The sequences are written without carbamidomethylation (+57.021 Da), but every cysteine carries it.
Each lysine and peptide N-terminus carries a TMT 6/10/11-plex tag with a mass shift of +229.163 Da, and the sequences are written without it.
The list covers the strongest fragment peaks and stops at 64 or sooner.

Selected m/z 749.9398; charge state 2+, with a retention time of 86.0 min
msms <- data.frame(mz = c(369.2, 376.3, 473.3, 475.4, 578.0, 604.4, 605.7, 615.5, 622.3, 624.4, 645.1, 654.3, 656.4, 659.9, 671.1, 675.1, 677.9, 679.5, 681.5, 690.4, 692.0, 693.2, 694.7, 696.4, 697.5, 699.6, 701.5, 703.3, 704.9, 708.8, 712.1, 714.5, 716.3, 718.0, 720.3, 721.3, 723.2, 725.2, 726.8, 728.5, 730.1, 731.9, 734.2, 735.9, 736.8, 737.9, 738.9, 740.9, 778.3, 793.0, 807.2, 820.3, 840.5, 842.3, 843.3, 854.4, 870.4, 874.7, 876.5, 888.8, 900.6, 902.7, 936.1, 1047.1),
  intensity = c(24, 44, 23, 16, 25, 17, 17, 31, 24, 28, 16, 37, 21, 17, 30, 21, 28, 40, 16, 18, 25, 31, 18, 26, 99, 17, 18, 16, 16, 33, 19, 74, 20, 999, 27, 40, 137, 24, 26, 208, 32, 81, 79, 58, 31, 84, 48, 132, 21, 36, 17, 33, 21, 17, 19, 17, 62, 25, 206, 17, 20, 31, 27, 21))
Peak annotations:
376.3  y1
679.5  y4
721.3  b5
740.9  precursor-18^2+
820.3  b6
Matches:
1) ASFSVVGM[Oxidation]VK (probable, 90%)
Calculated mass: 1497.8631 Da; Bond coverage: 3 of 9; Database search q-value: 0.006; Taxon: Homo sapiens; Order not fixed by the main ion series: A1-V5, G7-V9

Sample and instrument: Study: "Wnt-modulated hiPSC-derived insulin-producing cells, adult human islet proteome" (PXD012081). The material is from Homo sapiens. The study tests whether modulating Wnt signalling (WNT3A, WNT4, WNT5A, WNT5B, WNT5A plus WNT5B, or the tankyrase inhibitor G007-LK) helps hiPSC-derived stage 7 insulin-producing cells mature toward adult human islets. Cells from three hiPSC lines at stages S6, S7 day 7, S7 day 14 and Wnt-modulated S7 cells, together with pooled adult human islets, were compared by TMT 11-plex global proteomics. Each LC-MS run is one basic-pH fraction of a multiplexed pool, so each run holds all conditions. The sample: run type: fraction series; material: hiPSC-derived pancreatic endocrine cells and adult pancreatic islets (mixed in TMT pool); extract: basic pH reversed-phase peptide fraction. The protease used was trypsin. Spectra were acquired by CID fragmentation; the instrument was Orbitrap Fusion. Low-resolution MS/MS; allow 0.5 m/z on fragment masses.